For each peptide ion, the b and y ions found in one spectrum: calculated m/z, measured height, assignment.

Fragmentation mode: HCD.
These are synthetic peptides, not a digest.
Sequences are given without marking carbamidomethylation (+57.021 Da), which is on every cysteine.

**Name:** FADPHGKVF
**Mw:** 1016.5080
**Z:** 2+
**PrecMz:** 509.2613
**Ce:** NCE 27
166.086	51.0 (y1)
219.113	40.0 (b2)
265.155	15.0 (y2)
294.169	25.0 (y5^2+)
334.140	66.0 (b3)
342.695	91.0 (y6^2+)
377.188	14.0 (b7^2+)
400.208	31.0 (y7^2+)
426.722	50.0 (b8^2+)
435.727	26.0 (y8^2+)
450.271	22.0 (y4)
568.251	11.0 (b5)
587.330	18.0 (y5)
684.383	100.0 (y6)
753.368	24.0 (b7)
799.410	28.0 (y7)
852.436	29.0 (b8)
870.447	16.0 (y8)
$$$$

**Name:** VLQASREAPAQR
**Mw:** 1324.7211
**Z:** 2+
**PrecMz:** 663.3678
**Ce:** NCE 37
175.119	100.0 (y1)
213.160	31.0 (b2)
303.178	6.0 (y2)
341.218	24.0 (b3)
374.215	4.0 (y3)
392.719	1.0 (b7^2+)
412.255	5.0 (b4)
414.228	3.0 (y7^2+)
428.238	1.0 (b8^2+)
457.744	7.0 (y8^2+)
471.267	50.0 (y4)
493.262	8.0 (y9^2+)
542.305	57.0 (y5)
557.292	10.0 (y10^2+)
613.834	11.0 (y11^2+)
671.347	35.0 (y6)
784.431	24.0 (b7)
855.468	35.0 (b8)
914.480	1.0 (y8)
1023.558	22.0 (b10)
1151.617	33.0 (b11)
$$$$

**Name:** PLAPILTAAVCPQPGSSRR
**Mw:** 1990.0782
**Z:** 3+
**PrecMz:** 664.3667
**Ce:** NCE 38
175.119	19.0 (y1)
211.144	100.0 (b2)
282.181	34.0 (b3)
330.183	1.0 (y6^2+)
379.234	4.0 (b4)
442.738	5.0 (y8^2+)
522.754	8.0 (y9^2+)
572.288	6.0 (y10^2+)
607.807	9.0 (y11^2+)
643.325	19.0 (y12^2+)
659.358	8.0 (y6)
693.849	35.0 (y13^2+)
750.391	43.0 (y14^2+)
806.933	14.0 (y15^2+)
855.459	68.0 (y16^2+)
884.470	13.0 (y8)
890.978	33.0 (y17^2+)
947.520	9.0 (y18^2+)
1044.500	6.0 (y9)
1143.569	4.0 (y10)
1214.606	4.0 (y11)
1285.643	2.0 (y12)
1386.691	1.0 (y13)
$$$$

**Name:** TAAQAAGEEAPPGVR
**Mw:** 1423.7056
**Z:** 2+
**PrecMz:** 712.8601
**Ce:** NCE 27
173.092	23.0 (b2)
175.119	5.0 (y1)
244.129	15.0 (b3)
331.209	2.0 (y3)
372.188	21.0 (b4)
428.262	10.0 (y4)
443.225	25.0 (b5)
514.262	15.0 (b6)
525.314	100.0 (y5)
527.270	2.0 (y11^2+)
571.283	4.0 (b7)
591.299	8.0 (y12^2+)
596.352	29.0 (y6)
626.818	6.0 (y13^2+)
700.326	5.0 (b8)
725.394	25.0 (y7)
829.369	6.0 (b9)
854.437	14.0 (y8)
900.406	10.0 (b10)
911.458	73.0 (y9)
982.495	56.0 (y10)
1053.532	41.0 (y11)
1181.591	5.0 (y12)
1252.628	3.0 (y13)
$$$$

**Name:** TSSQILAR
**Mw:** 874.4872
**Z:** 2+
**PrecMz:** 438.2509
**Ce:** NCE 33
175.119	100.0 (y1)
189.087	27.9 (b2)
246.156	16.3 (y2)
359.240	41.9 (y3)
472.324	65.1 (y4)
600.383	32.6 (y5)
687.415	93.0 (y6)
774.447	23.3 (y7)
$$$$

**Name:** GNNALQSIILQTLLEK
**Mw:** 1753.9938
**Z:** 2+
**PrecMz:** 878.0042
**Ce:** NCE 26
147.113	8.0 (y1)
172.072	9.0 (b2)
276.155	13.0 (y2)
286.115	19.0 (b3)
357.152	65.0 (b4)
389.239	20.0 (y3)
470.236	37.0 (b5)
502.324	12.0 (y4)
598.294	20.0 (b6)
603.371	26.0 (y5)
643.390	1.0 (y11^2+)
685.326	10.0 (b7)
699.932	2.0 (y12^2+)
731.430	34.0 (y6)
792.472	3.0 (y14^2+)
798.410	9.0 (b8)
844.514	53.0 (y7)
911.495	9.0 (b9)
957.598	95.0 (y8)
1024.579	4.0 (b10)
1070.682	39.0 (y9)
1152.637	2.0 (b11)
1157.714	100.0 (y10)
1285.773	84.0 (y11)
1398.857	36.0 (y12)
1469.894	6.0 (y13)
$$$$

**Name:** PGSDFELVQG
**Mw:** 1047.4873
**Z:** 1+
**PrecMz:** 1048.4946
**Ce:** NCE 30
155.081	5.0 (b2)
204.098	6.0 (y2)
242.114	14.0 (b3)
303.166	3.0 (y3)
357.140	92.0 (b4)
504.209	36.0 (b5)
633.251	89.0 (b6)
746.336	100.0 (b7)
845.404	39.0 (b8)
973.463	11.0 (b9)
$$$$

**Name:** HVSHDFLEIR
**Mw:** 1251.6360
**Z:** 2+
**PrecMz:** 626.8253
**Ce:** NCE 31
175.119	18.0 (y1)
237.135	56.0 (b2)
288.203	27.0 (y2)
324.167	3.0 (b3)
465.246	8.0 (y7^2+)
508.762	8.0 (y8^2+)
530.330	3.0 (y4)
558.296	9.0 (y9^2+)
576.253	4.0 (b5)
677.398	20.0 (y5)
792.425	17.0 (y6)
929.484	14.0 (y7)
965.448	7.0 (b8)
1016.516	100.0 (y8)
1115.584	13.0 (y9)
$$$$